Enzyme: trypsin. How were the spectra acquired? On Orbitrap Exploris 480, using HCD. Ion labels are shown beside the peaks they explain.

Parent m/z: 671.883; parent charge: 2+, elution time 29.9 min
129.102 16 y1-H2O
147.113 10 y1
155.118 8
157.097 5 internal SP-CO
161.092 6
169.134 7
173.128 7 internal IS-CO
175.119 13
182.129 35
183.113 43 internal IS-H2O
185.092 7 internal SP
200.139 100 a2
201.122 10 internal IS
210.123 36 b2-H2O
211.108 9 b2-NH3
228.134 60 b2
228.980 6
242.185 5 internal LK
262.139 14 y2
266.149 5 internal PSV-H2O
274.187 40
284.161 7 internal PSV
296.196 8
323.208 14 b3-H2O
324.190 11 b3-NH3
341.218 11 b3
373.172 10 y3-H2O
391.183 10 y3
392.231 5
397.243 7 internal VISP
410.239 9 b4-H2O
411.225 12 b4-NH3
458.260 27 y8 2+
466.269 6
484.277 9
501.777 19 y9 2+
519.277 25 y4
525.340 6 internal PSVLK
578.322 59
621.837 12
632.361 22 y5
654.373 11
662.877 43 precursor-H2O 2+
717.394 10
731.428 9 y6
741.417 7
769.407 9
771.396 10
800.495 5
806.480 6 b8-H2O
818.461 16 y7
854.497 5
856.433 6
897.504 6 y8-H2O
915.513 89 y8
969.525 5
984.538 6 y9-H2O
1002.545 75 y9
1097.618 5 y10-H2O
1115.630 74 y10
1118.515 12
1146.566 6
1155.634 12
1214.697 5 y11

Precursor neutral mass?
1341.751 Da, i.e. (m/z − 1.00728) × 2.

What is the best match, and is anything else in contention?
1. QVISPSVLKEDK | 99%

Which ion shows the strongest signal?
Assignment for m/z 200.139: a2, i.e. the first 2 residues (QV), charge 1+, minus CO.

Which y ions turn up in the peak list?
y1, y2, y3, y4, y5, y6, y7, y8, y9, y10 and y11.

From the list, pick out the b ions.
b2 and b3.

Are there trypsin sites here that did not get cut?
missed=1; after K9.